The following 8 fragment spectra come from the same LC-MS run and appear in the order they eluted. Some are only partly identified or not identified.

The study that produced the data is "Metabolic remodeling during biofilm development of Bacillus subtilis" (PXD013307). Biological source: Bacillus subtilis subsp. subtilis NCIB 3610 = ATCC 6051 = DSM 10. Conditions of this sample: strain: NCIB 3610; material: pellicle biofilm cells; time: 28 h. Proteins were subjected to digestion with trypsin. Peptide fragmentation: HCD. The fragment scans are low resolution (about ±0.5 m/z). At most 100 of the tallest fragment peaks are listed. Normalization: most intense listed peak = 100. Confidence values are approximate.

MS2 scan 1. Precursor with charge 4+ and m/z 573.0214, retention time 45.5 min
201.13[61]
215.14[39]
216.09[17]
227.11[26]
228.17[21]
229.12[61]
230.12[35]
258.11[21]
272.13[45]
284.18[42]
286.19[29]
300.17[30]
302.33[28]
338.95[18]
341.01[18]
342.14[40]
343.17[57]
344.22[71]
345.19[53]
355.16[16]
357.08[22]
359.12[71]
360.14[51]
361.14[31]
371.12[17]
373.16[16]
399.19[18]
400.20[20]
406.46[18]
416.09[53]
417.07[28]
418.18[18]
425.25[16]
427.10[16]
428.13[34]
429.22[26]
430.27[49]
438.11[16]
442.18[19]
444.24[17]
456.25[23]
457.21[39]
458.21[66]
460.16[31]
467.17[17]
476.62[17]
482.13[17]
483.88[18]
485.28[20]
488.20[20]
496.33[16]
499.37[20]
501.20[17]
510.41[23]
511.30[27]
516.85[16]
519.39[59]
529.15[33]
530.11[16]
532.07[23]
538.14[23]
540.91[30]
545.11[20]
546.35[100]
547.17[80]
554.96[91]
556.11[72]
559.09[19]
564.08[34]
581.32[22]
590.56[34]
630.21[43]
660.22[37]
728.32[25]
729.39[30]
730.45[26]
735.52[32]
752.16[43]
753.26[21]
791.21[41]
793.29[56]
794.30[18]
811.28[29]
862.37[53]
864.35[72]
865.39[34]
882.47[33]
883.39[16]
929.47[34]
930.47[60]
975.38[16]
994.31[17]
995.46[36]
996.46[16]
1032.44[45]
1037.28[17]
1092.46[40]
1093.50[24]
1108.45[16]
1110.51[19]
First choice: ANSGHPGMPMGAAPMAYTLWTK
Confidence: strong
Could also be: n/a
Modifications: none | Error: +1.1 ppm | From protein: Transketolase (tkt, P45694) | Residues: 23-44 | Organism: Bacillus subtilis | Observed mass: 2288.056 Da
Peak assignments: 554.96 is b12++; 519.39 is b11++; 752.16 is b8; 564.08 is b6; 590.56 is b13++; 882.47 is y7; 811.28 is y6; 753.26 is b8 isotope; 1110.51 is y9; 406.46 is y6++; 467.17 is b5; 1037.28 is b11; 425.25 is b9++; 1108.45 is b12; 883.39 is y7 isotope

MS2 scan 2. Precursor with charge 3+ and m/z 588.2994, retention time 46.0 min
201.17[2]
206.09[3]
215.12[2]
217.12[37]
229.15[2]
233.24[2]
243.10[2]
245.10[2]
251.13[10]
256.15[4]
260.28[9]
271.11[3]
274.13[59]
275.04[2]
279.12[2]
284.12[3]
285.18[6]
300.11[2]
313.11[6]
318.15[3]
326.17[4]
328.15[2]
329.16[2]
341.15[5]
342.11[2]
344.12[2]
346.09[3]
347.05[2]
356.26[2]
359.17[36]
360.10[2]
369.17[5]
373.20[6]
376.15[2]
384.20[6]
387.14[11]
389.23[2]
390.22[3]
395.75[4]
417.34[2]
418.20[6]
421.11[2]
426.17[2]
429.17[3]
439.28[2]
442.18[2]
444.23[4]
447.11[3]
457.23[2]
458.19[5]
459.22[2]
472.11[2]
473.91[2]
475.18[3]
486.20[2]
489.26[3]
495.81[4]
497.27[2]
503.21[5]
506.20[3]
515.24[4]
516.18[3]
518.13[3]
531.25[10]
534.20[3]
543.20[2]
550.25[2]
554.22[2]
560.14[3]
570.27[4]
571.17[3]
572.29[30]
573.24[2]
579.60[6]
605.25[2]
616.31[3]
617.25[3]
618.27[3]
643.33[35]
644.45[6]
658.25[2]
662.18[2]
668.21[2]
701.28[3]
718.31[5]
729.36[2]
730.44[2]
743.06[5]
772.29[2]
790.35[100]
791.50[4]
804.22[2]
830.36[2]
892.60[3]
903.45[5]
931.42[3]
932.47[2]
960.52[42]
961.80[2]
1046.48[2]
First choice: MFPVELDNVTVAYHK
Confidence: strong
Could also be: n/a
Modifications: none | Error: +0.2 ppm | From protein: Manganese transport system ATP-binding protein MntB (mntB, O34338) | Residues: 1-15 | Organism: Bacillus subtilis | Observed mass: 1761.876 Da
Peak assignments: 387.14 is y10+++; 251.13 is a2; 718.31 is y6; 284.12 is y2; 931.42 is y8; 475.18 is b4; 279.12 is b2; 1046.48 is y9; 932.47 is y8 isotope

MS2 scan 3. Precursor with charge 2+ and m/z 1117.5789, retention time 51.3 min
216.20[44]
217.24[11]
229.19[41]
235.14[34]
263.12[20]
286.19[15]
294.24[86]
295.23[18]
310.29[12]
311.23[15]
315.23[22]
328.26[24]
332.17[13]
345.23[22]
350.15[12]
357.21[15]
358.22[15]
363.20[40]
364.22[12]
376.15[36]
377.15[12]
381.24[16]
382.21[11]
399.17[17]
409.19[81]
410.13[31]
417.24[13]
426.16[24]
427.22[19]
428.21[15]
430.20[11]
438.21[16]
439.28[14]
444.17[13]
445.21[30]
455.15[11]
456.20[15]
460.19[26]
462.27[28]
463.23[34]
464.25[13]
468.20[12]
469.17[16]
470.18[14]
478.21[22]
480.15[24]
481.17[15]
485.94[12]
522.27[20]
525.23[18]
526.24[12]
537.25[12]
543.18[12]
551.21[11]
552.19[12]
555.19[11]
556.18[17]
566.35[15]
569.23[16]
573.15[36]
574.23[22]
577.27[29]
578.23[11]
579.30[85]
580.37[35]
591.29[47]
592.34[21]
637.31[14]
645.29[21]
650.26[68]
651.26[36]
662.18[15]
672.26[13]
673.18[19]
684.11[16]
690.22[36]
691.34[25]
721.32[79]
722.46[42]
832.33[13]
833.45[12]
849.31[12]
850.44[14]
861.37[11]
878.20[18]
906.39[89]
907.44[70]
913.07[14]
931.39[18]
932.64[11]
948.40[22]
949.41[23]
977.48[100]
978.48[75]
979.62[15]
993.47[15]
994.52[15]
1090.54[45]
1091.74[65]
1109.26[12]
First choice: LDFSQVGNSPVIAGQAAGIDFK
Confidence: very strong
Could also be: n/a
Modifications: none | Error: +2.4 ppm | From protein: Putative aliphatic sulfonates-binding protein (ssuA, P40400) | Residues: 84-105 | Organism: Bacillus subtilis | Observed mass: 2233.143 Da
Peak assignments: 977.48 is y10; 906.39 is y9; 294.24 is y2; 579.30 is y5; 409.19 is y3; 721.32 is y7; 978.48 is y10 isotope; 650.26 is y6; 591.29 is b5; 1090.54 is y11; 722.46 is y7 isotope; 229.19 is b2; 573.15 is b5-H2O; 690.22 is b6; 651.26 is y6 isotope; 376.15 is b3; 580.37 is y5 isotope; 463.23 is b4; 410.13 is y3 isotope; 445.21 is b4-H2O; 948.40 is b9; 592.34 is b5 isotope; 522.27 is y4; 931.39 is b9-NH3; 358.22 is b3-H2O; 672.26 is b6-H2O; 464.25 is b4 isotope; 849.31 is y8; 377.15 is b3 isotope; 861.37 is b8

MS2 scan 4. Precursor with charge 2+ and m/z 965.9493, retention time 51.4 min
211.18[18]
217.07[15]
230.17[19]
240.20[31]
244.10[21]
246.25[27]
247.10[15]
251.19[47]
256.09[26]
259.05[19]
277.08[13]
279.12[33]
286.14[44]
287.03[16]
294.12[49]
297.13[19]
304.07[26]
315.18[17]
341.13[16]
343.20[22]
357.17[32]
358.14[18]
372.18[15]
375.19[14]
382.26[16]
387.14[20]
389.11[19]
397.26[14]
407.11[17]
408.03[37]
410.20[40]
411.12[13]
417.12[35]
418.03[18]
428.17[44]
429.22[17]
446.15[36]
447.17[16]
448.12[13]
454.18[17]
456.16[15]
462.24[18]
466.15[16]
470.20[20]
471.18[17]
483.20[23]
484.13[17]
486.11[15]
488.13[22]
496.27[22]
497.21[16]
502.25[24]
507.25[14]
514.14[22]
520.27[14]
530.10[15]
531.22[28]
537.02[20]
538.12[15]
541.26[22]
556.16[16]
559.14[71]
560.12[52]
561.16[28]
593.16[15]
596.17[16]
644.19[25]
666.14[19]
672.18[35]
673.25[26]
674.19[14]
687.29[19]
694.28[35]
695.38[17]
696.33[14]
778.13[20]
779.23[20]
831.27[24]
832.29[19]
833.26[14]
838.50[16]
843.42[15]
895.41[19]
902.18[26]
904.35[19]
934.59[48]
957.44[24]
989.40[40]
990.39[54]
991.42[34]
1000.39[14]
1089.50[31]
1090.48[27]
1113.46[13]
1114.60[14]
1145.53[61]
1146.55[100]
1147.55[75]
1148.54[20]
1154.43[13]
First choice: MFEEKLDEMEELLM[Oxidation]K
Confidence: strong
Could also be: n/a
Modifications: oxidation on M14 | Error: +3.5 ppm | From protein: Oligopeptidase PepF (pepF, O31605) | Residues: 652-666 | Organism: Bacillus subtilis | Observed mass: 1929.884 Da
Peak assignments: 294.12 is y2; 251.19 is a2; 408.03 is b3; 279.12 is b2; 502.25 is y4-H2O; 537.02 is b4; 389.11 is y3-H2O; 407.11 is y3; 520.27 is y4; 277.08 is y2-NH3

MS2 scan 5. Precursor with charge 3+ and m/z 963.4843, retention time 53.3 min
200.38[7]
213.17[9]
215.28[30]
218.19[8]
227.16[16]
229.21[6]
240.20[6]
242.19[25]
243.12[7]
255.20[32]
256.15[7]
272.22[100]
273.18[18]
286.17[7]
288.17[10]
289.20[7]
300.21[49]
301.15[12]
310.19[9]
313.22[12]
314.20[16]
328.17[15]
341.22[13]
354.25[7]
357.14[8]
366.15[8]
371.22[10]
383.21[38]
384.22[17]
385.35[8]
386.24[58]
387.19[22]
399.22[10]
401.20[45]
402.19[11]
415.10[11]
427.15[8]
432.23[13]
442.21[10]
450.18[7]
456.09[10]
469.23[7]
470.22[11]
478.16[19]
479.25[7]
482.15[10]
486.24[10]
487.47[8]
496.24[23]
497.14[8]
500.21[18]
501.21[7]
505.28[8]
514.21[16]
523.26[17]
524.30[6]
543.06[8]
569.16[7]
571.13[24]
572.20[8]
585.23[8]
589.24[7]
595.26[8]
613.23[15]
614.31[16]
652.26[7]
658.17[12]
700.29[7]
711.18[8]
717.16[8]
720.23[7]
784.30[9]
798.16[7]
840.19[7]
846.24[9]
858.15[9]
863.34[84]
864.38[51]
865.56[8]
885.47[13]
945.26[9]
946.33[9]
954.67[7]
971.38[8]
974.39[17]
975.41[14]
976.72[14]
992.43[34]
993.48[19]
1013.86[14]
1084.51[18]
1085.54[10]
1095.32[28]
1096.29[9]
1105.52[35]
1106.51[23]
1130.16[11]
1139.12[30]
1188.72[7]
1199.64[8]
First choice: WITLVSPDDQDGTELLLEPNEHPAAK
Confidence: very strong
Could also be: n/a
Modifications: none | Error: +2.5 ppm | From protein: Uncharacterized protein YurT (yurT, O32161) | Residues: 39-64 | Organism: Bacillus subtilis | Observed mass: 2887.431 Da
Peak assignments: 272.22 is a2; 863.34 is y8; 386.24 is y4; 864.38 is y8 isotope; 300.21 is b2; 401.20 is b3; 383.21 is b3-H2O; 1105.52 is y10; 992.43 is y9; 1095.32 is y20++; 1106.51 is y10 isotope; 496.24 is b4-H2O; 993.48 is y9 isotope; 523.26 is y5; 974.39 is y9-H2O; 432.23 is y8++; 402.19 is b3 isotope; 486.24 is a4; 218.19 is y2; 505.28 is y5-H2O; 497.14 is b4-H2O isotope; 595.26 is b5-H2O; 700.29 is b6; 652.26 is y6; 524.30 is y5 isotope

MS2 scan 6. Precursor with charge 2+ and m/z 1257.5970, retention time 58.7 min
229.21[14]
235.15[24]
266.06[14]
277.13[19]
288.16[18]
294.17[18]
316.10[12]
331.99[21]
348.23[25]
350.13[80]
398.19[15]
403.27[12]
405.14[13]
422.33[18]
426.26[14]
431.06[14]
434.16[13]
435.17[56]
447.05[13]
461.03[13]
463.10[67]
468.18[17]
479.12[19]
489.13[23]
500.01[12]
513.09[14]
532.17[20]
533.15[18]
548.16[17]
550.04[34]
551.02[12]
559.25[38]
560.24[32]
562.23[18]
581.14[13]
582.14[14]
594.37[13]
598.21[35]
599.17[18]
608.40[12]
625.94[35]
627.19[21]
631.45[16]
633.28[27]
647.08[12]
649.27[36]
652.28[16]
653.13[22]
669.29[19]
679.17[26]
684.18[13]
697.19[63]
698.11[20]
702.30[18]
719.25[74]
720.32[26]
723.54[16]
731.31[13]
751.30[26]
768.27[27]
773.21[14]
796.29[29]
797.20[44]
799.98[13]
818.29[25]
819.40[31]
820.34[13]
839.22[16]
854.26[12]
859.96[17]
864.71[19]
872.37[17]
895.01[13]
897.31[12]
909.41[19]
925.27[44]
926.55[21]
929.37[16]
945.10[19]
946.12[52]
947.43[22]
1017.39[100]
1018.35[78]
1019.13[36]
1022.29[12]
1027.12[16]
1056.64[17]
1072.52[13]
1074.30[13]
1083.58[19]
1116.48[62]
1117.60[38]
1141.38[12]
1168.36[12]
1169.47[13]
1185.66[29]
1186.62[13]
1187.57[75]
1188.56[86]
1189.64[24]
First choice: FSDLYAVEMEAAAVAQVC[Carbamidomethyl]HQFK
Confidence: very strong
Could also be: n/a
Modifications: carbamidomethylation on C18 | Error: +3.0 ppm | From protein: 5'-methylthioadenosine/S-adenosylhomocysteine nucleosidase (mtnN, O32028) | Residues: 166-187 | Organism: Bacillus subtilis | Observed mass: 2513.179 Da
Peak assignments: 1017.39 is y8; 350.13 is b3; 1018.35 is y8 isotope; 1187.57 is y10; 719.25 is y5; 463.10 is b4; 697.19 is b6; 1116.48 is y9; 435.17 is a4; 925.27 is b8; 559.25 is y4; 1117.60 is y9 isotope; 598.21 is a5; 796.29 is b7; 768.27 is a7; 720.32 is y5 isotope; 679.17 is b6-H2O; 818.29 is y6; 235.15 is b2; 331.99 is b3-H2O; 698.11 is b6 isotope; 909.41 is y16++; 945.10 is y17++; 294.17 is y2; 859.96 is y15++; 929.37 is y7-NH3; 405.14 is y3-NH3; 1169.47 is y10-H2O; 897.31 is a8

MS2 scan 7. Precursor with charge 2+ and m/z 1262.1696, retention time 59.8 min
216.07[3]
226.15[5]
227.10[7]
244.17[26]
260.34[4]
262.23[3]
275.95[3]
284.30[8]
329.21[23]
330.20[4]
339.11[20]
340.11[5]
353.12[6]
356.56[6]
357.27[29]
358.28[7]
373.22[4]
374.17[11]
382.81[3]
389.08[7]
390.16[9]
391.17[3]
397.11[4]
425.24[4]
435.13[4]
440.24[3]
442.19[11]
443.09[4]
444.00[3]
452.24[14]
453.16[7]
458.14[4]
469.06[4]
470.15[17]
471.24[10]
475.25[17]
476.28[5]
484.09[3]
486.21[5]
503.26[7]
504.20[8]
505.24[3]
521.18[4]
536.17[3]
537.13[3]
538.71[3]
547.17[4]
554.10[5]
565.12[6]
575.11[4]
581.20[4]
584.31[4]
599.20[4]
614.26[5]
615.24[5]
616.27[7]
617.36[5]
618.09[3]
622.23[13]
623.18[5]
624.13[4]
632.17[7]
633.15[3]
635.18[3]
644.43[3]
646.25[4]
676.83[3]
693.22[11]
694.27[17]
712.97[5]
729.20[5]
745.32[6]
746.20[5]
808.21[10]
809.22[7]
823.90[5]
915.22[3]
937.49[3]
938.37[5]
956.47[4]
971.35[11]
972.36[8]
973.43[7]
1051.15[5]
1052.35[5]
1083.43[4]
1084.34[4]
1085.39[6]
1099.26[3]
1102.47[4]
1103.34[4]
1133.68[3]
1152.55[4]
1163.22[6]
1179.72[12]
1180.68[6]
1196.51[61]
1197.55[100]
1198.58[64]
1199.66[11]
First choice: SVGLIIENM[Oxidation]QLLPQYDAFTNLK
Confidence: very strong
Could also be: n/a
Modifications: oxidation on M9 | Error: +6.2 ppm | From protein: Uncharacterized ABC transporter ATP-binding protein YybJ (yybJ, P37494) | Residues: 74-95 | Organism: Bacillus subtilis | Observed mass: 2522.325 Da
Peak assignments: 1197.55 is b11-NH3; 1198.58 is b11-NH3 isotope; 1196.51 is y10; 357.27 is b4; 244.17 is b3; 329.21 is a4; 339.11 is b4-H2O; 475.25 is y4; 694.27 is b7-H2O; 470.15 is b5; 452.24 is b5-H2O; 622.23 is y5; 442.19 is a5; 971.35 is y8; 693.22 is y6; 374.17 is y3; 808.21 is y7; 972.36 is y8 isotope; 358.28 is b4 isotope; 226.15 is b3-H2O; 476.28 is y4 isotope; 623.18 is y5 isotope; 458.14 is y4-NH3; 956.47 is b9-NH3; 1083.43 is b10-H2O; 216.07 is a3

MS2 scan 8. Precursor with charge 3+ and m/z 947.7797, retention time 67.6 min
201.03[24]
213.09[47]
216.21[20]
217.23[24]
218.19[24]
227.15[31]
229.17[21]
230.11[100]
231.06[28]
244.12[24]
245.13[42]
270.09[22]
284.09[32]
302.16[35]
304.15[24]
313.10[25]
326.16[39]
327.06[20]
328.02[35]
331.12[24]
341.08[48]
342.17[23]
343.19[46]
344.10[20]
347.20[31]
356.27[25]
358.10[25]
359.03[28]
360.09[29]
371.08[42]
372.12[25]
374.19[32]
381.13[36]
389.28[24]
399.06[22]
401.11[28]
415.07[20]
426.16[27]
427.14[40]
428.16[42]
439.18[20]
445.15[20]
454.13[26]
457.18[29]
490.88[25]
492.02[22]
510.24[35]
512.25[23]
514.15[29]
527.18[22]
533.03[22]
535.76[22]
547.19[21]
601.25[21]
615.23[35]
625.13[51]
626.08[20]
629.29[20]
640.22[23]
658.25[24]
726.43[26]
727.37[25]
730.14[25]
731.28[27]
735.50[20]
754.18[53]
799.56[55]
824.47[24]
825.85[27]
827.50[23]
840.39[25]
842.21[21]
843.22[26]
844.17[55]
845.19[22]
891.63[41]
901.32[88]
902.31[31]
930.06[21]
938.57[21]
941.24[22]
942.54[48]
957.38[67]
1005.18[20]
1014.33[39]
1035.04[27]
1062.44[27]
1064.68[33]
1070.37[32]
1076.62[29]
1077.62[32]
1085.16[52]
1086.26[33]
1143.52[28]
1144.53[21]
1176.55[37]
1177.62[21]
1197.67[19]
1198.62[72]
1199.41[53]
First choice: IADQTEGELIGDEVLDELFEDEYAK
Confidence: weak
Could also be: IADQTEGELLGDEVLDELFEDEYAK (weak)
Observed mass: 2840.317 Da
Peak assignments, taking the likeliest candidate: 901.32 is y7; 957.38 is b9; 844.17 is b8; 754.18 is y6; 625.13 is y5; 428.16 is b4; 1014.33 is y8; 381.13 is y3; 510.24 is y4; 1070.37 is b10; 902.31 is y7 isotope; 1143.52 is y9; 313.10 is y5++; 201.03 is y2-NH3; 218.19 is y2; 658.25 is b6; 640.22 is b6-H2O; 845.19 is b8 isotope; 1144.53 is y9 isotope; 626.08 is y5 isotope